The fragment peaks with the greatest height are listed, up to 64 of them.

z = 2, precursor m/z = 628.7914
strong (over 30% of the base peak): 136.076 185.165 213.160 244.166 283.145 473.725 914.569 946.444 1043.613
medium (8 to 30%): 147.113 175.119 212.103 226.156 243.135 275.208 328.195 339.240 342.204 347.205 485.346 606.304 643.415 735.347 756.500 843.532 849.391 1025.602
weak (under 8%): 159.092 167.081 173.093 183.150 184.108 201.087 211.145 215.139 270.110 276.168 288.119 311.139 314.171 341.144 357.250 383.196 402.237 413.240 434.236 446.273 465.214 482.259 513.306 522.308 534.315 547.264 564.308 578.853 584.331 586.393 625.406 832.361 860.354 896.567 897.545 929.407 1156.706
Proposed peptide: YFPNEC(cam)VATR, 99%
Mods: carbamidomethylation on C6
Molecular formula: C55H81N15O17S
Calculated mass: 1255.5656 Da
Matched intensity: 31%
Source protein: glutamine--fructose-6-phosphate transaminase (isomerizing) (101743496, A0A8R2ALC1)
Organism: Bombyx mori
Order not shown by the fragments: none
Matched peaks:
  136.08 imm. Y
  175.12 y1
  276.17 y2
  283.15 a2
  311.14 b2
  341.14 internal PNE
  347.21 y3
  446.27 y4
  465.21 y8-NH3^2
  473.73 y8^2
  547.26 y9^2
  606.30 y5
  735.35 y6
  832.36 y7-NH3
  849.39 y7
  946.44 y8
Likely co-fragmented peptide: VIEASLGTPIKK, charge 2, m/z 628.39; its peaks: y1 147.11, b2 213.16, y2 275.21, b3 342.20, b4 413.24, y4 485.35, y5 586.39, y6 643.42, y7 756.50, y8 843.53, y9 914.57, y10 1043.61

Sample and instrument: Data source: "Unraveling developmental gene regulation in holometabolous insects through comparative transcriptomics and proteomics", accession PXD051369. Taxonomy: Bombyx mori. Conditions of this sample: material: whole animal; time: pupa, day 3 post-pupation; stage: pupa. The protein sample was treated with trypsin for digestion. Mass spectrometer Orbitrap Exploris 480, fragmentation HCD.